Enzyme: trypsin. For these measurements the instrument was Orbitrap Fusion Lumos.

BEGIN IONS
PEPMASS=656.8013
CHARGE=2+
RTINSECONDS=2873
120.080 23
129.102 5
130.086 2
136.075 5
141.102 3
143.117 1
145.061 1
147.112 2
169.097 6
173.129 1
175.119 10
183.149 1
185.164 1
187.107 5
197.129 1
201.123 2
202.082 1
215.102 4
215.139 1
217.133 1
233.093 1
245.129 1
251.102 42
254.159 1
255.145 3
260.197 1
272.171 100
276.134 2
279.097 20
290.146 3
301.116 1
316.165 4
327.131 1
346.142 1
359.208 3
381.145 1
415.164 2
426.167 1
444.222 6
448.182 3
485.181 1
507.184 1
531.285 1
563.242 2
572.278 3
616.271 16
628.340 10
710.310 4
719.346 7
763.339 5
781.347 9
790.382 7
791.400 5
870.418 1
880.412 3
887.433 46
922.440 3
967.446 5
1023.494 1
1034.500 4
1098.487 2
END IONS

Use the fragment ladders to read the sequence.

The neutral mass of the precursor (m/z 656.8013, 2+) is 1311.588 Da.

y ions read from the C-terminal end; the starting point is water plus a proton (19.018):
y1 175.119: +156.101 = R
y2 272.171: +97.052 = P
y4 444.222: +172.051 = a gap that fits D + G (order open)
y5 572.278: +128.056 = Q
y6 719.346: +147.068 = F
y7 790.382: +71.036 = A
y8 887.433: +97.051 = P
y9 1034.500: +147.067 = F
From the final y ion to the whole peptide (MH+): 278.10 = a gap that fits D + Y, or F + M, or M + M(+15.99) (order open)

b fragments, read from the N-terminus, starting with one proton (1.007):
b2 279.097: +278.090 = a gap that fits D + Y, or F + M, or M + M(+15.99) (order open)
b3 426.167: +147.070 = F

These steps get as far as <278.090>FPAFQ<172.051>PR, leaving the gaps open.

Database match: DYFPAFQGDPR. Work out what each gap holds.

278.090 = DY (calculated 278.090)
172.051 = GD (calculated 172.048)
Total: 1311.588 Da calculated, 1311.588 Da from the precursor.

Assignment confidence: 0.99
Peak assignments:
m/z 175.119: y1
m/z 272.171: y2
m/z 444.222: y4
m/z 572.278: y5
m/z 719.346: y6
m/z 790.382: y7
m/z 887.433: y8
m/z 1034.500: y9
m/z 279.097: b2
m/z 426.167: b3
m/z 254.159: y2-H2O
m/z 255.145: y2-NH3
m/z 251.102: a2
m/z 141.102: internal-PA-CO
m/z 169.097: internal-PA
m/z 217.133: internal-FP-CO
m/z 245.129: internal-FP
m/z 276.134: internal-FQ
m/z 301.116: internal-QGD
m/z 316.165: internal-FPA
m/z 448.182: internal-FQGD
m/z 616.271: internal-PAFQGD
m/z 120.080: Imm-F
m/z 136.075: Imm-Y